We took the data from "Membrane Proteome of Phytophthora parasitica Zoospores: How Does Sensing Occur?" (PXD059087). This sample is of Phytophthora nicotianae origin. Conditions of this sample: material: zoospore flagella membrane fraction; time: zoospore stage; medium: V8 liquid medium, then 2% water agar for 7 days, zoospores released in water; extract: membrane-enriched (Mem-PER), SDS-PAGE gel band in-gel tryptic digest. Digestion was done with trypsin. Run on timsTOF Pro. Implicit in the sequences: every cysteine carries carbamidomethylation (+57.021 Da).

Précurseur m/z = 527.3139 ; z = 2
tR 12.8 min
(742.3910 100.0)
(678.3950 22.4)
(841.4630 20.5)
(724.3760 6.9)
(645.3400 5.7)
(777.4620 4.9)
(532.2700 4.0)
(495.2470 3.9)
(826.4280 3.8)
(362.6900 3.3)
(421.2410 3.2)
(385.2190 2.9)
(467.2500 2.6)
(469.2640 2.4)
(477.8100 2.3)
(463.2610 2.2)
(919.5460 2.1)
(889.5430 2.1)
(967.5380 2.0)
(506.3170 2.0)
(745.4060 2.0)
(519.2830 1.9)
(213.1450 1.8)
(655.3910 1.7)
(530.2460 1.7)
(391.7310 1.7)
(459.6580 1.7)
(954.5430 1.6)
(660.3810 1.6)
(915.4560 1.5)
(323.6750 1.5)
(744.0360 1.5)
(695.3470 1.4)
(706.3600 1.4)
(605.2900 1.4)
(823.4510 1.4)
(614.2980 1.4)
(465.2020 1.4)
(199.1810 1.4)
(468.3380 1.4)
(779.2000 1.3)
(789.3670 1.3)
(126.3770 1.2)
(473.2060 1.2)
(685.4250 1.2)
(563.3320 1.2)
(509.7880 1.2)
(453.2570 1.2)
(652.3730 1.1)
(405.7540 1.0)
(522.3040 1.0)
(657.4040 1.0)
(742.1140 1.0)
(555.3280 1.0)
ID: VLVPLM[+15.9949]HTK
Conf.: favoured, 80%
Other candidates: VLVPIM[+15.9949]HTK (outside chance, 20%)
I/L variants: identical fragment masses.
Measured neutral mass: 1052.613 Da
Annotation under the best match: 742.3910 is y6 | 678.3950 is y6-CH4SO | 841.4630 is y7 | 724.3760 is y6-H2O | 645.3400 is y5 | 777.4620 is y7-CH4SO | 362.6900 is y6-H2O^2 | 385.2190 is y3 | 469.2640 is y8-NH3^2 | 954.5430 is y8 | 823.4510 is y7-H2O